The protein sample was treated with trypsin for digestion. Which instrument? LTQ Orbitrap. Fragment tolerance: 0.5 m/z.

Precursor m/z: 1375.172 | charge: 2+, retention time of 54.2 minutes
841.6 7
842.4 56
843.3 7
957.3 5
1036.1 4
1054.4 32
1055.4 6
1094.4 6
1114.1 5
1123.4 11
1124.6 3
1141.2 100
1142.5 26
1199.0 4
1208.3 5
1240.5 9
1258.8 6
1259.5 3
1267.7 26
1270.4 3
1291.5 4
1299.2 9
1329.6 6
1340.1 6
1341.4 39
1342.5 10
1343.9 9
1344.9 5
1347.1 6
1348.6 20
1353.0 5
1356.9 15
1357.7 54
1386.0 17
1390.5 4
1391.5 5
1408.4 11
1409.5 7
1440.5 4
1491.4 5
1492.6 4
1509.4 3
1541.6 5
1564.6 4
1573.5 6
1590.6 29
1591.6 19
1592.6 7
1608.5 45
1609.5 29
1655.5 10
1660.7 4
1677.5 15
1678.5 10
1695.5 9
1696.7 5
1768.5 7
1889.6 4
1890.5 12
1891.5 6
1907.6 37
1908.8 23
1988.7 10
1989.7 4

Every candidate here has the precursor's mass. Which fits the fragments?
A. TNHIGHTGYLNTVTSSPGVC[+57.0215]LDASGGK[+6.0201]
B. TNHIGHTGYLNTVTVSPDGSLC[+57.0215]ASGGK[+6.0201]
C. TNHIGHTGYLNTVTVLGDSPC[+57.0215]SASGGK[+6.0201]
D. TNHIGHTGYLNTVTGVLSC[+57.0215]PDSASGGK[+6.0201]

Choice B (TNHIGHTGYLNTVTVSPDGSLC[+57.0215]ASGGK[+6.0201]).

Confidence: confident, 99%
Matched peaks:
y9	842.4
y9 isotope	843.3
y11	1054.4
y11 isotope	1055.4
b10	1094.4
y12-H2O	1123.4
y12	1141.2
b11	1208.3
y13	1240.5
y25++	1267.7
b12-H2O	1291.5
b26++	1299.2
y14	1341.4
y14 isotope	1342.5
b13-H2O	1390.5
b13-NH3	1391.5
b13	1408.4
b13 isotope	1409.5
y15	1440.5
b14-H2O	1491.4
b14	1509.4
y16	1541.6
b15-H2O	1590.6
b15	1608.5
b15 isotope	1609.5
y17	1655.5
b16-H2O	1677.5
b16-H2O isotope	1678.5
b16	1695.5
b16 isotope	1696.7
y18	1768.5
b18-H2O	1889.6
b18-NH3	1890.5
b18-NH3 isotope	1891.5
b18	1907.6
b18 isotope	1908.8
y20	1988.7
y20 isotope	1989.7